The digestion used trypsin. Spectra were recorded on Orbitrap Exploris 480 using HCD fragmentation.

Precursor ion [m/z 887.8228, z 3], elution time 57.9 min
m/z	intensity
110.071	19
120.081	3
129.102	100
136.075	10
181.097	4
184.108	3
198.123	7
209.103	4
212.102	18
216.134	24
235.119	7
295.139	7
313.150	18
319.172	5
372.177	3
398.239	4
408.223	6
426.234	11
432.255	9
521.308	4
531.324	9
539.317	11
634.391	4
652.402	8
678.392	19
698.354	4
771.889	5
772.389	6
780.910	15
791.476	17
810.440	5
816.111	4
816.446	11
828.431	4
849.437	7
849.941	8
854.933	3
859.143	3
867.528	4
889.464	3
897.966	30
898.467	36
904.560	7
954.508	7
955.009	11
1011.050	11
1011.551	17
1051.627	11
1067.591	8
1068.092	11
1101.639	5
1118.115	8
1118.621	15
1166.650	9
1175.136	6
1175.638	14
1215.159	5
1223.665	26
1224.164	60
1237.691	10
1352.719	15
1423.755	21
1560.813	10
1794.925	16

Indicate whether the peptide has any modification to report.
No modification to report.

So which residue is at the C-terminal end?
It is arginine (R).

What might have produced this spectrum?
1) SKPNTILLPHHADADFLLFVLSGR | very high, 99%

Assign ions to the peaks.
110.071 immonium H | 120.081 immonium F | 184.108 int(PN-CO) | 198.123 b2-H2O | 209.103 int(HA) | 212.102 int(PN) | 216.134 b2 | 235.119 int(PH) | 295.139 int(PNT-H2O) | 313.150 int(PNT) | 319.172 y3 | 372.177 int(PHH) | 426.234 int(PNTI) | 432.255 y4 | 521.308 int(FLLF) | 531.324 y5 | 539.317 int(PNTIL) | 652.402 int(PNTILL) | 678.392 y6 | 780.910 y14++ | 791.476 y7 | 816.111 y22+++ | 816.446 y22+++ M+1 | 849.437 y15++ | 849.941 y15++ M+1 | 867.528 b8 | 897.966 y16++ | 898.467 y16++ M+1 | 904.560 y8 | 954.508 y17++ | 955.009 y17++ M+1 | 1011.050 y18++ | 1011.551 y18++ M+1 | 1051.627 y9 | 1067.591 y19++ | 1068.092 y19++ M+1 | 1101.639 b10 | 1118.115 y20++ | 1118.621 y20++ M+1 | 1166.650 y10 | 1175.136 y21++ | 1175.638 y21++ M+1 | 1215.159 y22-NH3++ | 1223.665 y22++ | 1224.164 y22++ M+1 | 1237.691 y11 | 1352.719 y12 | 1423.755 y13 | 1560.813 y14 | 1794.925 y16